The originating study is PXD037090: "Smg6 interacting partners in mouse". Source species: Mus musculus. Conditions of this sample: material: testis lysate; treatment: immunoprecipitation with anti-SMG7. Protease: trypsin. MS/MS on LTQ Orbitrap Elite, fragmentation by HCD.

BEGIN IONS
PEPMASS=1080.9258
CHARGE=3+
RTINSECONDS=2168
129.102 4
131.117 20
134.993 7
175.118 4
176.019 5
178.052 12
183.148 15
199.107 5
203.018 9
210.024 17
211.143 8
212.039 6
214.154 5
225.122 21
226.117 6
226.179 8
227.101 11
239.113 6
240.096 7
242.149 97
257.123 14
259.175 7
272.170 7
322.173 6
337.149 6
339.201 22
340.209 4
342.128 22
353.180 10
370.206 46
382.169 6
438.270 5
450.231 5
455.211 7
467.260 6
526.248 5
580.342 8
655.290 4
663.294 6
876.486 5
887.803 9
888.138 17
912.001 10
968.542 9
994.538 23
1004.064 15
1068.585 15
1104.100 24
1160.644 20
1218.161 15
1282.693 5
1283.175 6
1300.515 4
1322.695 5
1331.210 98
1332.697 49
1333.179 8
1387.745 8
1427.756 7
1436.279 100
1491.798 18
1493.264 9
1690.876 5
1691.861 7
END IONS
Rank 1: LQQPLPEDLAEALANGVLLC[+57.0215]QLANQLRPR, 99%
Modifications: carbamidomethylation on C20; Intensity explained: 71%; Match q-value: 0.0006; Measured neutral mass: 3239.756 Da
Labelled peaks: 175.118 [y1], 183.148 [internal-PL-CO], 199.107 [internal-PE-CO], 211.143 [internal-PL], 214.154 [a2], 225.122 [b2-NH3], 226.117 [internal-QP], 227.101 [internal-PE], 242.149 [b2], 257.123 [internal-QQ], 272.170 [y2], 339.201 [internal-QPL], 342.128 [internal-PED], 353.180 [b3-NH3], 370.206 [b3], 450.231 [b4-NH3], 455.211 [internal-LPED], 467.260 [b4], 526.248 [internal-PEDLA], 580.342 [b5], 655.290 [internal-PEDLAE], 876.486 [y15^2], 912.001 [y16^2], 968.542 [y17^2], 1004.064 [y18^2], 1068.585 [y19^2], 1104.100 [y20^2], 1160.644 [y21^2], 1218.161 [y22^2], 1282.693 [y23^2], 1322.695 [y24-NH3^2], 1331.210 [y24^2], 1387.745 [y25^2], 1427.756 [y26-NH3^2], 1436.279 [y26^2], 1491.798 [y27-NH3^2]